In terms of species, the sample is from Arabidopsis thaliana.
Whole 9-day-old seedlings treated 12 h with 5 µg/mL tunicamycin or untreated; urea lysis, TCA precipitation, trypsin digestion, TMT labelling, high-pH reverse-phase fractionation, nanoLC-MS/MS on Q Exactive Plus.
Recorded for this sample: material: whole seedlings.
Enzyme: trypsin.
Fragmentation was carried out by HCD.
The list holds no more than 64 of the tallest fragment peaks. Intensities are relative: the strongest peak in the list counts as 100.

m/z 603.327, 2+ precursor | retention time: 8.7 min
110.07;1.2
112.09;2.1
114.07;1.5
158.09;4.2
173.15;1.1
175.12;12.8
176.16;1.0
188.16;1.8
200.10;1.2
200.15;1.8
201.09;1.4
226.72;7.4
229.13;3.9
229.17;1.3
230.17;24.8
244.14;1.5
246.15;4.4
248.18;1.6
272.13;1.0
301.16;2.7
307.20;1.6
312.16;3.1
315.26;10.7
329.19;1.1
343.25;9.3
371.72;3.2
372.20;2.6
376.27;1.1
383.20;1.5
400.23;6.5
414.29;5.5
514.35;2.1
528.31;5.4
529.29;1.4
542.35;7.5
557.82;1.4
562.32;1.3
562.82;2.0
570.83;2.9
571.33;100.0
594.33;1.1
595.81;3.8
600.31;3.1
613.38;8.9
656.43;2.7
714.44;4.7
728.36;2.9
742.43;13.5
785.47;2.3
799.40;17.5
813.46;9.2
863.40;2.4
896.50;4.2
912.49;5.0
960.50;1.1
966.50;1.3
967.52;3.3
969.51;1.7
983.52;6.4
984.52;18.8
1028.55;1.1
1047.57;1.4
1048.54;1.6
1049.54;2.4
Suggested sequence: [+229.1629]-IAQAEAM[+15.9949]AR - confident
Chemical formula: C47[13C]4H89N14[15N]O16S; Theoretical neutral mass: 1204.6437 Da; Residues the ladder does not order: none
Fragment assignments:
110.07;1.2 "unknown"
112.09;2.1 "imm. R-NH3"
114.07;1.5 "unknown"
158.09;4.2 "y1-NH3"
173.15;1.1 "unknown"
175.12;12.8 "y1"
176.16;1.0 "unknown"
188.16;1.8 "unknown"
200.10;1.2 "unknown"
200.15;1.8 "unknown"
201.09;1.4 "unknown"
226.72;7.4 "unknown"
229.13;3.9 "y2-NH3"
229.17;1.3 "unknown"
230.17;24.8 "tag ion"
244.14;1.5 "unknown"
246.15;4.4 "y2"
248.18;1.6 "unknown"
272.13;1.0 "unknown"
301.16;2.7 "unknown"
307.20;1.6 "unknown"
312.16;3.1 "unknown"
315.26;10.7 "a1"
329.19;1.1 "y3-CH4SO"
343.25;9.3 "b1"
371.72;3.2 "unknown"
372.20;2.6 "unknown"
376.27;1.1 "unknown"
383.20;1.5 "unknown"
400.23;6.5 "y4-CH4SO"
414.29;5.5 "b2"
514.35;2.1 "a3"
528.31;5.4 "unknown"
529.29;1.4 "unknown"
542.35;7.5 "b3"
557.82;1.4 "unknown"
562.32;1.3 "unknown"
562.82;2.0 "unknown"
570.83;2.9 "unknown"
571.33;100.0 "prec-CH4SO 2+"
594.33;1.1 "unknown"
595.81;3.8 "unknown"
600.31;3.1 "y6-CH4SO"
613.38;8.9 "b4"
656.43;2.7 "unknown"
714.44;4.7 "a5"
728.36;2.9 "y7-CH4SO"
742.43;13.5 "b5"
785.47;2.3 "a6"
799.40;17.5 "y8-CH4SO"
813.46;9.2 "b6"
863.40;2.4 "y8"
896.50;4.2 "b7-CH4SO"
912.49;5.0 "unknown"
960.50;1.1 "b7"
966.50;1.3 "unknown"
967.52;3.3 "unknown"
969.51;1.7 "unknown"
983.52;6.4 "unknown"
984.52;18.8 "unknown"
1028.55;1.1 "unknown"
1047.57;1.4 "unknown"
1048.54;1.6 "unknown"
1049.54;2.4 "unknown"